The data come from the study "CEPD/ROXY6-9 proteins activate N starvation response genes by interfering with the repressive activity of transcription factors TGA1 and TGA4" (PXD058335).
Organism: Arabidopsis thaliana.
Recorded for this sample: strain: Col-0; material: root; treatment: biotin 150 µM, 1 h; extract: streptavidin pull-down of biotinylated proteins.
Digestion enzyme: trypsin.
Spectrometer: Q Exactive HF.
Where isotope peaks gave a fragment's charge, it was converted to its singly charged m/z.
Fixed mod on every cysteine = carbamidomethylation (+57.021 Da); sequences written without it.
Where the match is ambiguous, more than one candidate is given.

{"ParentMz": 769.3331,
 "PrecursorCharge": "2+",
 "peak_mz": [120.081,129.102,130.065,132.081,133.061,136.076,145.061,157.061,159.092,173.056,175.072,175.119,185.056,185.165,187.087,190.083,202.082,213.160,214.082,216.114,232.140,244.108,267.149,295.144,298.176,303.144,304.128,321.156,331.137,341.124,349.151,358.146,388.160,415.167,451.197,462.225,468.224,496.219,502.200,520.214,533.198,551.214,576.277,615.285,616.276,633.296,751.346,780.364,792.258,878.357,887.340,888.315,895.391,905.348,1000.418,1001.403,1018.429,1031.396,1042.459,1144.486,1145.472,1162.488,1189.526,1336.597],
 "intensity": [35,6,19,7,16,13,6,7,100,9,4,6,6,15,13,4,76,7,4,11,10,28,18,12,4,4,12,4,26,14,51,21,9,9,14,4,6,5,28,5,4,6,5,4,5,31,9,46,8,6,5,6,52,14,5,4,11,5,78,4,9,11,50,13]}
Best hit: SNFFFDFGNTEGR - very likely
PTMs: none
Formula: C70H92N18O22
Precursor mass error: -7.6 ppm
Intensity explained: 52%
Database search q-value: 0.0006
Measured neutral mass: 1536.652 Da
Fragment assignments:
ion	m/z
y1	175.119
y2	232.140
y5	576.277
y6	633.296
y7	780.364
y8	895.391
y9	1042.459
y10	1189.526
y11	1336.597
b2	202.082
b3	349.151
b4	496.219
y6-18	615.285
y8-17	878.357
b2-17	185.056
b3-18	331.137
a3	321.156
a4	468.224
internal-FF-28	267.149
internal-FF	295.144
imm(F)	120.081